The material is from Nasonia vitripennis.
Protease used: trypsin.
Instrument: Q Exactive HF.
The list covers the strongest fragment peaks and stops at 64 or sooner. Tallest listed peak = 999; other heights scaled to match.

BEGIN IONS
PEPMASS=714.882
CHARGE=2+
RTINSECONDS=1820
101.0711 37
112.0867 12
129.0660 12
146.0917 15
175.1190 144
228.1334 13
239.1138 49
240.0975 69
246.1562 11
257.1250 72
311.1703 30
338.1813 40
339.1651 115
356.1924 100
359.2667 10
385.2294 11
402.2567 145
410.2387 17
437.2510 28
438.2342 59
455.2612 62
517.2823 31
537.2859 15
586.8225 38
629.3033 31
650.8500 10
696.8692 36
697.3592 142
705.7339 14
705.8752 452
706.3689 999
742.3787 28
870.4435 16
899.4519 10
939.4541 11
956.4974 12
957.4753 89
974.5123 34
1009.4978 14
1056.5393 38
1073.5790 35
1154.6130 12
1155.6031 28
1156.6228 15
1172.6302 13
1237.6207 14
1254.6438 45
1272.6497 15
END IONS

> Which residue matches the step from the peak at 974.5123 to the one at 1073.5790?
That is a gap of 99.0667, so it matches valine (V) (residue mass 99.0684).

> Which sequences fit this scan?
QQVVSQLEDARR (near certain)

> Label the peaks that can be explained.
706.3689 is prec-NH3++, 705.8752 is prec-H2O++, 402.2567 is y3, 175.1190 is y1, 339.1651 is b3-NH3, 356.1924 is b3, 957.4753 is y8-NH3, 257.1250 is b2, 240.0975 is b2-NH3, 455.2612 is b4, 438.2342 is b4-NH3, 239.1138 is b2-H2O, 1254.6438 is b11, 338.1813 is b3-H2O, 1056.5393 is y9-NH3, 586.8225 is y10++, 101.0711 is a1, 1073.5790 is y9, 974.5123 is y8, 629.3033 is y5-NH3, 517.2823 is y4, 437.2510 is b4-H2O, 742.3787 is y6-NH3, 1155.6031 is y10-NH3, 870.4435 is y7-NH3, 537.2859 is y9++, 1009.4978 is b9-H2O, 1237.6207 is b11-NH3, 1172.6302 is y10, 228.1334 is int. QV, 1154.6130 is y10-H2O, 956.4974 is y8-H2O, 112.0867 is immonium R-NH3, 385.2294 is y3-NH3, 650.8500 is y11++